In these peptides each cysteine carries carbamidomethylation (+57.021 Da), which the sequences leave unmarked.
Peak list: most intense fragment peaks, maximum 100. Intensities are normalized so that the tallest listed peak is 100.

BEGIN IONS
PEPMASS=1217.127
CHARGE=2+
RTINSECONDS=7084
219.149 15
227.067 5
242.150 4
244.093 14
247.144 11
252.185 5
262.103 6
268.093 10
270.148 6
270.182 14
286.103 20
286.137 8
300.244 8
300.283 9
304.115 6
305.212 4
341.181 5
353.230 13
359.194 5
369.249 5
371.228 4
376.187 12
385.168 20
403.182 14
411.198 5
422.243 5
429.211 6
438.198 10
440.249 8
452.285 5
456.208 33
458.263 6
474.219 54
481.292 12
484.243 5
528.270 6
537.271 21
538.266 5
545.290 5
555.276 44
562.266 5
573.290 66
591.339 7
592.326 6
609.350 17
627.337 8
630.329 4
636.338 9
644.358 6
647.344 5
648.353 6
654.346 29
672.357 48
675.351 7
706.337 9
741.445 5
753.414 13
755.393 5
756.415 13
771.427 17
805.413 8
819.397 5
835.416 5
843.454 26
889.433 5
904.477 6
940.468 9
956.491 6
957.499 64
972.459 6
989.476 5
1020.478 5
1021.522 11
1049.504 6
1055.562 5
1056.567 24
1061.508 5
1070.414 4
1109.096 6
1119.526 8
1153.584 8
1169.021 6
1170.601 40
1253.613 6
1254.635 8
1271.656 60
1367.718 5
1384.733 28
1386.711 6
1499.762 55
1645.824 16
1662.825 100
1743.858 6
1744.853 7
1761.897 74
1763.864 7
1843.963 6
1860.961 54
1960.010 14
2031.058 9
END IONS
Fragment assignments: 252.185 -> y2; 270.182 -> int VAV; 286.103 -> b3-H2O; 304.115 -> b3; 353.230 -> y3; 359.194 -> int STVA; 369.249 -> int VAVV; 371.228 -> int TVAV; 385.168 -> b4-H2O; 403.182 -> b4; 429.211 -> int TNVN; 456.208 -> b5-H2O; 474.219 -> b5; 481.292 -> y4; 545.290 -> a6; 555.276 -> b6-H2O; 573.290 -> b6; 591.339 -> y5-H2O; 592.326 -> y5-NH3; 609.350 -> y5; 627.337 -> y11-H2O++; 636.338 -> y11++; 644.358 -> a7; 654.346 -> b7-H2O; 672.357 -> b7; 753.414 -> b8-H2O; 756.415 -> y6; 771.427 -> b8; 843.454 -> y7; 940.468 -> y8-NH3; 957.499 -> y8; 1021.522 -> a10; 1049.504 -> b10; 1056.567 -> y9; 1153.584 -> y10-NH3; 1170.601 -> y10; 1254.635 -> y11-NH3; 1271.656 -> y11; 1367.718 -> y12-NH3; 1384.733 -> y12; 1499.762 -> y13; 1645.824 -> y14-NH3; 1662.825 -> y14; 1743.858 -> y15-H2O; 1744.853 -> y15-NH3; 1761.897 -> y15; 1843.963 -> y16-NH3; 1860.961 -> y16; 1960.010 -> y17; 2031.058 -> y18
Candidates, best first:
  DSTVAVVVYDITNVNSFQQTTK(+4)	high, 99%
Calculated monoisotopic mass: 2432.2373 Da | Intensity explained: 77% | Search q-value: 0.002 | Source protein: Ras-related protein Rab-6A (RAB6A, P20340) | Protein positions: 85-106 | Neutral mass: 2432.239 Da

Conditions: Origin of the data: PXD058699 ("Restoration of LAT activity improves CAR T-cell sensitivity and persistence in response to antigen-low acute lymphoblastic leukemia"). The material is from Homo sapiens. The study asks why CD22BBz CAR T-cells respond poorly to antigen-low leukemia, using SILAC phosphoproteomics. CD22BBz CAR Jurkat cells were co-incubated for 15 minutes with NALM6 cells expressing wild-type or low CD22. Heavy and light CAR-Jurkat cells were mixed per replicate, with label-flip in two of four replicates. Experimental condition: strain: Jurkat (CD22BBz CAR clone) co-incubated with NALM6; material: cells; time: 15 min co-incubation; extract: phosphopeptides (TiO2 and Fe-NTA enrichment); fraction: high pH fraction 5. Digestion of the proteins employed trypsin. Data were collected with HCD fragmentation on Q Exactive HF-X.